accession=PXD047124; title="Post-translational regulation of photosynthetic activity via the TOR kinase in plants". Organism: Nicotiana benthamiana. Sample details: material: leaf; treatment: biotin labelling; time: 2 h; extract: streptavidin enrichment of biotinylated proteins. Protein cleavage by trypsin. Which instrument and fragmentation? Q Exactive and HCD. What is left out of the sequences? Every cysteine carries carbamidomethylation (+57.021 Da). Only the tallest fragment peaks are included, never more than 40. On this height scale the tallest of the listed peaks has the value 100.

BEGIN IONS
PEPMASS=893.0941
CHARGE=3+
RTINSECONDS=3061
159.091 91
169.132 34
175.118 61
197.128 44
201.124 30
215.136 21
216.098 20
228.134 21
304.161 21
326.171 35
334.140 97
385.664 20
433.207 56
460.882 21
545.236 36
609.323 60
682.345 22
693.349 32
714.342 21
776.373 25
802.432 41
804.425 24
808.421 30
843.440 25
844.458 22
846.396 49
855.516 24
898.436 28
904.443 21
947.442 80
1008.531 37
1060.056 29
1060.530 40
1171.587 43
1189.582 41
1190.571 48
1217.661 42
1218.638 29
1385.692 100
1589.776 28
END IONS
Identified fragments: 175.118: y1 | 304.161: y2 | 846.396: y7 | 947.442: y8 | 1060.530: y9 | 1189.582: y10 | 1385.692: y12 | 693.349: y12++ | 1589.776: y14 | 334.140: b3 | 433.207: b4 | 714.342: y6-H2O | 169.132: int(PV-CO) | 197.128: int(PV) | 216.098: int(TN) | 326.171: int(PVE)
Matches:
- DAFVLYDTYGFPVEITNEVAEER: high, 90%
Modifications: none | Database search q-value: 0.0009 | Neutral mass: 2676.260 Da